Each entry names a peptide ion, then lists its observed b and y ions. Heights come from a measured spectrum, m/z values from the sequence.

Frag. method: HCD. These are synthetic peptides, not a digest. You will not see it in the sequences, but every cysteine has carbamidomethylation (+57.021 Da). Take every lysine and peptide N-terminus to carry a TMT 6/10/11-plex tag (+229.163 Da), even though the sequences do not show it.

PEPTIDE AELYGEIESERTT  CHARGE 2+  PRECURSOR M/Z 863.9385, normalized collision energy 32
```
301.207 | 450 <b1>
377.214 | 490 <y3>
430.250 | 999 <b2>
543.334 | 779 <b3>
593.289 | 569 <y5>
706.397 | 729 <b4>
753.885 | 779 <b11^2>
763.419 | 410 <b5>
804.409 | 420 <b12^2>
835.416 | 909 <y7>
892.461 | 899 <b6>
964.458 | 200 <y8>
1005.545 | 330 <b7>
1021.480 | 500 <y9>
1134.588 | 410 <b8>
1184.543 | 430 <y10>
1221.620 | 170 <b9>
1297.627 | 180 <y11>
1350.663 | 190 <b10>
1426.670 | 210 <y12>
```

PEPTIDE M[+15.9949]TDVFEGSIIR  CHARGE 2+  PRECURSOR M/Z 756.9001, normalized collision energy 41
```
175.119 | 999 <y1>
288.203 | 120 <y2>
377.206 | 50 <b1>
401.287 | 90 <y3>
488.319 | 50 <y4>
545.341 | 659 <y5>
593.280 | 120 <b3>
674.383 | 80 <y6>
692.349 | 140 <b4>
821.452 | 180 <y7>
839.417 | 60 <b5>
920.520 | 749 <y8>
968.460 | 20 <b6>
1025.481 | 20 <b7>
1035.547 | 699 <y9>
1112.513 | 20 <b8>
1136.595 | 240 <y10>
```

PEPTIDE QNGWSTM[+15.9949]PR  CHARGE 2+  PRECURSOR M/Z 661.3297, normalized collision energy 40
```
175.119 | 999 <y1>
272.172 | 746 <y2>
358.229 | 770 <b1>
472.272 | 277 <b2>
529.293 | 578 <b3>
715.372 | 409 <b4>
802.405 | 289 <b5>
903.452 | 265 <b6>
964.431 | 36 <y8>
```

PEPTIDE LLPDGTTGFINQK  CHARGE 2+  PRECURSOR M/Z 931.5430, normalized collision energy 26
```
343.254 | 466 <b1>
376.276 | 100 <y1>
456.338 | 999 <b2>
504.334 | 67 <y2>
618.377 | 133 <y3>
668.418 | 466 <b4>
703.878 | 100 <y11^2>
731.461 | 67 <y4>
760.420 | 100 <y12^2>
826.487 | 33 <b6>
935.551 | 67 <y6>
1036.599 | 33 <y7>
1131.625 | 33 <b9>
1194.668 | 300 <y9>
1244.709 | 33 <b10>
1406.748 | 500 <y11>
1519.832 | 100 <y12>
```

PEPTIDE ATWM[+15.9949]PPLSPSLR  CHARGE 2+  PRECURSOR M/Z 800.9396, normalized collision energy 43
```
175.119 | 709 <y1>
288.203 | 140 <y2>
301.207 | 939 <b1>
402.255 | 999 <b2>
433.758 | 30 <y8^2>
472.288 | 340 <y4>
559.320 | 150 <y5>
588.334 | 569 <b3>
735.370 | 110 <b4>
769.457 | 230 <y7>
866.509 | 470 <y8>
```

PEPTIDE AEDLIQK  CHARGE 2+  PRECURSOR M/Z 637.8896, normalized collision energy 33
```
301.207 | 260 <b1>
376.276 | 719 <y1>
430.250 | 220 <b2>
504.334 | 480 <y2>
545.277 | 999 <b3>
617.418 | 200 <y3>
658.361 | 360 <b4>
730.502 | 709 <y4>
771.445 | 360 <b5>
845.529 | 170 <y5>
899.504 | 250 <b6>
974.572 | 170 <y6>
```

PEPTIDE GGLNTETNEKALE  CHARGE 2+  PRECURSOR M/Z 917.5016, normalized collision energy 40
```
344.213 | 120 <b2>
457.297 | 470 <b3>
571.340 | 559 <b4>
672.388 | 380 <b5>
689.440 | 679 <y4>
751.914 | 999 <b10^2>
774.409 | 100 <y12^2>
787.433 | 719 <b11^2>
801.430 | 539 <b6>
818.482 | 220 <y5>
843.975 | 220 <b12^2>
902.478 | 310 <b7>
932.525 | 160 <y6>
1016.521 | 360 <b8>
1033.573 | 300 <y7>
1145.564 | 519 <b9>
1162.615 | 350 <y8>
```